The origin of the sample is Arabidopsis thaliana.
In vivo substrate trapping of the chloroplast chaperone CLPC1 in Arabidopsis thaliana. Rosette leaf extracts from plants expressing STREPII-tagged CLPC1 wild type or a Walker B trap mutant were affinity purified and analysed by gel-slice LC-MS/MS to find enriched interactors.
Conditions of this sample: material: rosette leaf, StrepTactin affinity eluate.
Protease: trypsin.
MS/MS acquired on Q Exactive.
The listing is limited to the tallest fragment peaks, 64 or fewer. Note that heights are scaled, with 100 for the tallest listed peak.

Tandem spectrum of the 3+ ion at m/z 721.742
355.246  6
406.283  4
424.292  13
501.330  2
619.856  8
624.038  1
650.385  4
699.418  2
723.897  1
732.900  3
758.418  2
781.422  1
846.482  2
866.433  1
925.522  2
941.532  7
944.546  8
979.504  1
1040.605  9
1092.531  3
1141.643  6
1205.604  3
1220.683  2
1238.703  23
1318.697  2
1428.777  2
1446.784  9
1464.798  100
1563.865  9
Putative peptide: FQPVKVPEPTVD[Dehydrated]ETIQILK
Estimated confidence: low, 40%
Could also be: FQPVKVPEPTVDE[Dehydrated]TIQILK (very low, 25%); FQPVKVPEPTVDET[Dehydrated]IQILK (very low, 20%); other (very low, 15%)
These differ only in where the modification sits.
Protein: Chaperone protein ClpC1, chloroplastic (CLPC1, Q9FI56)
Peaks accounted for for the leading candidate: 424.29: PVKV internal, 619.86: y(11)++, 650.39: PVKVPE internal, 699.42: b(6)+, 723.90: y(13)-H2O++, 732.90: y(13)++, 846.48: y(15)++, 925.52: b(8)+, 941.53: y(8)+, 944.55: y(17)++, 1040.61: y(9)+, 1141.64: y(10)+, 1220.68: y(11)-H2O+, 1238.70: y(11)+, 1446.78: y(13)-H2O+, 1464.80: y(13)+, 1563.87: y(14)+